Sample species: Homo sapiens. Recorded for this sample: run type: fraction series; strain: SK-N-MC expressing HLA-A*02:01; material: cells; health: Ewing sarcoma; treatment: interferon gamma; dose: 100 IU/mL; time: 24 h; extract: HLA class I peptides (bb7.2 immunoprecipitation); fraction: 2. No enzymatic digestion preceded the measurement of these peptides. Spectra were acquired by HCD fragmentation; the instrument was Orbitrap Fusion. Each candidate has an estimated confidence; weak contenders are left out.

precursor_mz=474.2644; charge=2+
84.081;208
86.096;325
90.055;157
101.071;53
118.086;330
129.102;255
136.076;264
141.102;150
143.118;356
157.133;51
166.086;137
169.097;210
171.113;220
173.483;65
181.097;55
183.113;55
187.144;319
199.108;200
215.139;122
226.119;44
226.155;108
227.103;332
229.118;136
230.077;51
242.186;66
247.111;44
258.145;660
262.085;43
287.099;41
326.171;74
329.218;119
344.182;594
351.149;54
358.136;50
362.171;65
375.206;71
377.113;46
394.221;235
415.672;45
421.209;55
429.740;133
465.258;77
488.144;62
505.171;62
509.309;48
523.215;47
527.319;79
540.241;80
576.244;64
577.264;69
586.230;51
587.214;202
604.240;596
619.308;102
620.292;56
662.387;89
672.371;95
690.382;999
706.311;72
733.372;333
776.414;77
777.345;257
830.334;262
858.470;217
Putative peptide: KLSPTYPAA - 99%
Modified residues: none | Monoisotopic mass: 946.5124 Da | Error: +2.0 ppm | Intensity explained: 38% | Bond coverage: 6 of 8 | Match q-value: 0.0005 | Neutral mass: 946.514 Da
Fragment annotation:
* 90.06 = y1
* 258.15 = y3
* 421.21 = y4
* 619.31 = y6
* 242.19 = b2
* 329.22 = b3
* 527.32 = b5
* 690.38 = b6
* 394.22 = b7++
* 858.47 = b8
* 429.74 = b8++
* 509.31 = b5-H2O
* 672.37 = b6-H2O
* 662.39 = a6
* 465.26 = precursor-H2O++
* 362.17 = int PTY
* 84.08 = imm. K-NH3
* 86.10 = imm. L/I
* 136.08 = imm. Y
Probably co-isolated: GLAEDSPKM (2+, m/z 474.23): b2 171.11, y3 375.21, y5 577.26, y6 706.31, y7 777.35